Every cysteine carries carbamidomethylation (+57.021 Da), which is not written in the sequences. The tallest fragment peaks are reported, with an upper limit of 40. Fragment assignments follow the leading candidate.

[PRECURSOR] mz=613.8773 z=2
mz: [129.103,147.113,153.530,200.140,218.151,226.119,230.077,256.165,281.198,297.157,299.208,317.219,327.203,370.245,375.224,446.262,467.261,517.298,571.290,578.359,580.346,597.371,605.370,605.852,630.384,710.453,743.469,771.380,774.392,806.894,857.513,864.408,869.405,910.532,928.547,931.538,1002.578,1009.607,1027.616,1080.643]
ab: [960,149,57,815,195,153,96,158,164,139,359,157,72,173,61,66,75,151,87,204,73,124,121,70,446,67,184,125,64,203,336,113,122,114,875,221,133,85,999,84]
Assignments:
- y1-H2O, 129.103
- y1, 147.113
- b2, 200.140
- y2, 218.151
- b3-H2O, 281.198
- b3, 299.208
- y3, 317.219
- b4, 370.245
- y4, 446.262
- b5-NH3, 467.261
- y5, 517.298
- y11++, 578.359
- b6-NH3, 580.346
- b6, 597.371
- prec-NH3++, 605.370
- y6, 630.384
- b7, 710.453
- y7, 743.469
- y8, 857.513
- b9, 910.532
- y9, 928.547
- b10, 1009.607
- y10, 1027.616
- b11, 1080.643
First choice: AKVANIIAEVAK 0.99
Calculated monoisotopic mass: 1225.7394 Da | Mass error: +0.5 ppm | Share of listed intensity explained: 79% | Bonds covered: 11 of 11 | From protein: Rap1 GTPase-GDP dissociation stimulator 1 (RAP1GDS1, P52306) | Protein positions: 66-77 | Protein's organism: Homo sapiens

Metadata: Source species: Homo sapiens. Enzymatic digestion was performed using trypsin. Ions fragmented via HCD.